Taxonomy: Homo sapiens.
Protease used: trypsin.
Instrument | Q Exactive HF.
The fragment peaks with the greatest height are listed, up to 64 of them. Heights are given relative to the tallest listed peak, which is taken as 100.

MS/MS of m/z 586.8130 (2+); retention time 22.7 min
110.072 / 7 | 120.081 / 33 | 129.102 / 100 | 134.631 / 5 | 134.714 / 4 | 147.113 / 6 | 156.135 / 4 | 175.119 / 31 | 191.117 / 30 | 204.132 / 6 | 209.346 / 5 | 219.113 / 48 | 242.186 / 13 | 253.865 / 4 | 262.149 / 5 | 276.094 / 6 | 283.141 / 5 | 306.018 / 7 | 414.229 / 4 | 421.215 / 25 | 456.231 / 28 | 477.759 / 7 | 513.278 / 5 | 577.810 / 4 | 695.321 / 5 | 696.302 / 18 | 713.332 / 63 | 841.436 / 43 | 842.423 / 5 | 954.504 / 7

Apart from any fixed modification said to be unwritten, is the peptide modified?
No, none.

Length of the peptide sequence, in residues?
Its length is 10 residues.

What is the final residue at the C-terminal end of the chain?
R = arginine.

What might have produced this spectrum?
FALKQEGHSR (very strong)

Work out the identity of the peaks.
110.072 is imm(H); 120.081 is imm(F); 175.119 is y1; 191.117 is a2; 219.113 is b2; 242.186 is LK internal; 262.149 is y2; 421.215 is y7^2; 456.231 is y4; 477.759 is y8^2; 513.278 is y9^2; 577.810 is prec-H2O^2; 695.321 is y6-H2O; 696.302 is y6-NH3; 713.332 is y6; 954.504 is y8

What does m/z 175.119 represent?
At m/z 175.119: y1, corresponding to the last residue (R), charge 1+.

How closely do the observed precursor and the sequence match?
Calculated m/z: 586.8122; error: +1.4 ppm.

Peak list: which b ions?
b2.

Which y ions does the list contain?
y1, y2, y4, y6, y7, y8 and y9.